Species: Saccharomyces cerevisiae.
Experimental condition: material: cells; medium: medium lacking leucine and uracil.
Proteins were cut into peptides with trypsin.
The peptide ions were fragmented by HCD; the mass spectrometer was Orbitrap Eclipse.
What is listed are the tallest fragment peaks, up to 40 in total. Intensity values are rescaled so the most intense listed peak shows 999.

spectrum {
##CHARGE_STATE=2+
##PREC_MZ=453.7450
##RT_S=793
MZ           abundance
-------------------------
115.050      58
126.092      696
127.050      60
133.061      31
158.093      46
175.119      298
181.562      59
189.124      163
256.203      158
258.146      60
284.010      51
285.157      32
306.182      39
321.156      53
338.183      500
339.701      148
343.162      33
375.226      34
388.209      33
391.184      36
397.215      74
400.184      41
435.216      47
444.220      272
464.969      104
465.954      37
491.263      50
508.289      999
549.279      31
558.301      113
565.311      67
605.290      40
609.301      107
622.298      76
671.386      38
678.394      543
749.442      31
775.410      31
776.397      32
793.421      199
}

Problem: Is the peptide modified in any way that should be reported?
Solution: Yes. Reportable: acetylation on K4 and acetylation on K5.

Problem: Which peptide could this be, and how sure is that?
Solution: GGNK[+42.0106]K[+42.0106]YR
Confidence: 0.90

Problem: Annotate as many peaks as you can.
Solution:
- y1+, 175.119
- y2+, 338.183
- y3+, 508.289
- y4+, 678.394
- y4++, 339.701
- b2+, 115.050
- b5++, 285.157
- y1-NH3+, 158.093
- y2-NH3+, 321.156
- y3-NH3+, 491.263
- y5-NH3+, 775.410
- y5-NH3++, 388.209
- immonium K(ac)-NH3, 126.092

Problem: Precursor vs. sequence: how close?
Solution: Calculated m/z: 453.7432; error: +3.9 ppm.

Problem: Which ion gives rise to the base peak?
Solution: The annotation at m/z 508.289 is y3+, which stands for the last 3 residues (KYR), charge 1+.

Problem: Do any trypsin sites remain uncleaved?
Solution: It has none.

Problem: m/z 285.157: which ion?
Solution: m/z 285.157 corresponds to b5++, i.e. the first 5 residues (GGNKK), charge 2+.